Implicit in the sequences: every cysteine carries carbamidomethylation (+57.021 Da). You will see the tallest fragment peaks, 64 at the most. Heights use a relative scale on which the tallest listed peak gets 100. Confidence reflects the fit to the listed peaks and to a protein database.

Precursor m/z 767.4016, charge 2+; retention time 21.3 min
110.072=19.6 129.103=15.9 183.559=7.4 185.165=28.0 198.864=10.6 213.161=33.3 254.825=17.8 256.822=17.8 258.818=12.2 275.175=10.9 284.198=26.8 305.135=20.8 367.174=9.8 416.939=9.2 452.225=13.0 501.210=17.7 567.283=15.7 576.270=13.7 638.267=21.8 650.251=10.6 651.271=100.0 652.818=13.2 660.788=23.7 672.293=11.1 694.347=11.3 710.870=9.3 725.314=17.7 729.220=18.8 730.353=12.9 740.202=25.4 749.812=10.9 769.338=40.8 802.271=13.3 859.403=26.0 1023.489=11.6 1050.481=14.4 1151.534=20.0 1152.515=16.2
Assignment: IVAVTGHDAHHVQK with a sodium ion in place of a proton (+21.982 Da); the site is not settled
Confidence: good
Species: Candida albicans
Measured neutral mass: 1532.789 Da
Peaks accounted for: 110.072 immonium H; 129.103 y1-H2O; 185.165 a2; 213.161 b2; 275.175 y2; 284.198 b3; 576.270 y10++; 652.818 y12-NH3++; 694.347 b13++; 1023.489 b10; 1050.481 y9; 1151.534 y10

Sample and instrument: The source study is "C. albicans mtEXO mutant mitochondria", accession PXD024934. Material from Candida albicans was analysed. Experimental condition: material: isolated mitochondria; extract: FASP trypsin digest. Enzyme used for proteolysis: trypsin. Instrument: LTQ Orbitrap Elite, HCD.